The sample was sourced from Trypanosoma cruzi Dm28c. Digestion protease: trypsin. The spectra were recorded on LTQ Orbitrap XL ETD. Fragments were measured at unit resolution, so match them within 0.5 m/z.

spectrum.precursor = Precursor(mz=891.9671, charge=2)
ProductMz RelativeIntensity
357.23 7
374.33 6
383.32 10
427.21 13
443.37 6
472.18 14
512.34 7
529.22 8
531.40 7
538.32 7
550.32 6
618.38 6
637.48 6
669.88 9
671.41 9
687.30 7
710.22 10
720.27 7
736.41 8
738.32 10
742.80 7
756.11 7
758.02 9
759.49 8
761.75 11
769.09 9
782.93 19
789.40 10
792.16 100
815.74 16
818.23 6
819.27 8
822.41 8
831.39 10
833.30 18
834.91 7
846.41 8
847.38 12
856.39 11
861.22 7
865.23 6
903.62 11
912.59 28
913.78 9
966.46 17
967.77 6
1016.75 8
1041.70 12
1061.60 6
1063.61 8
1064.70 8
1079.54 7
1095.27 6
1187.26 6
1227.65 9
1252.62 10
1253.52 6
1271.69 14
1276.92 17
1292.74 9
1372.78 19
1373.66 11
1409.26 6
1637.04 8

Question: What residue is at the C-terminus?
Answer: Lysine (K)

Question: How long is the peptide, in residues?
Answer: Length: 16 residues.

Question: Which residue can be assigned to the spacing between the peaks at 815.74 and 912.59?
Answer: The distance between the peaks is 96.85, which fits the residue mass of proline (P), 97.05.

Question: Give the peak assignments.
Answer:
383.32: a4
512.34: b5
531.40: y4
782.93: y14-H2O++
792.16: y14++
815.74: y7
912.59: y8
913.78: y8 isotope
1041.70: y9
1079.54: b10-NH3
1252.62: b12
1253.52: b12 isotope
1271.69: y11
1372.78: y12
1373.66: y12 isotope
1637.04: b15

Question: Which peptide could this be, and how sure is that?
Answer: LSPITDDEPQGVWVVK
Posterior probability: 99%

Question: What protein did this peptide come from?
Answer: Uncharacterized protein (TCDM_01782, V5B8B3), residues 86 to 101.